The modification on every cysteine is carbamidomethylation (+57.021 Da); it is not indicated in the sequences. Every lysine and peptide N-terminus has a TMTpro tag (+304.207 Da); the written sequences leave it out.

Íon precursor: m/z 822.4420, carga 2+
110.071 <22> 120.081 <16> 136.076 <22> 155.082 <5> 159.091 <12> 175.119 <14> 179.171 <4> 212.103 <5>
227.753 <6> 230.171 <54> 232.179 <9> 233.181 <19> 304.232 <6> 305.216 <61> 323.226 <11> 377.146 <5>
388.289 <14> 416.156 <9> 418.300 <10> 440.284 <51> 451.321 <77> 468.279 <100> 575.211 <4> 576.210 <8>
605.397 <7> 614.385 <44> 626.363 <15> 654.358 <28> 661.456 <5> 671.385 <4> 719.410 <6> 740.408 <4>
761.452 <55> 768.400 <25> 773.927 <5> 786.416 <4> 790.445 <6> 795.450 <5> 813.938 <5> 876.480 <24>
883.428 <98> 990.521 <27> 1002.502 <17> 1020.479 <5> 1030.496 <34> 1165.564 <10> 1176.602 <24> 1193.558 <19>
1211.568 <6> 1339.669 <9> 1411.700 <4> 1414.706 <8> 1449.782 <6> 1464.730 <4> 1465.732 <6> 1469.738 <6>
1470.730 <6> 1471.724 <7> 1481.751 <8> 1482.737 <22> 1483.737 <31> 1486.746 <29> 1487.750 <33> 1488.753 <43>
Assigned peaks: y1 451.321; y2 614.385; y3 761.452; y4 876.480; y5 990.521; y6 1176.602; b1 468.279; b2 654.358; b3 768.400; b4 883.428; b5 1030.496; b6 1193.558; a1 440.284; a2 626.363; a3 740.408; a5 1002.502; a6 1165.564; internal NDF 377.146; internal WND 416.156; F immonium 120.081; Y immonium 136.076; W immonium 159.091; tag ion 305.216
Best hit: YWNDFYK
Confidence: 99%
Competing matches: n/a
Elemental formula: C68[13C]14H112N12[15N]4O19
Theoretical neutral mass: 1642.8641 Da
Matched intensity: 62%
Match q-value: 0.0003
Precursor neutral mass: 1642.869 Da

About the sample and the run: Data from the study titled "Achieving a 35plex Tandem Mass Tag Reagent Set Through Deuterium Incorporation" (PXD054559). The origin of the sample is Homo sapiens. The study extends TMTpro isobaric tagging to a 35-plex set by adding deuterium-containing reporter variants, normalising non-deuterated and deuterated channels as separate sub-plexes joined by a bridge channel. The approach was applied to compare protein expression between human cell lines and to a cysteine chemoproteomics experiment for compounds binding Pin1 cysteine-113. The sample: material: cells. Enzyme used for proteolysis: trypsin. How were the ions fragmented? By HCD.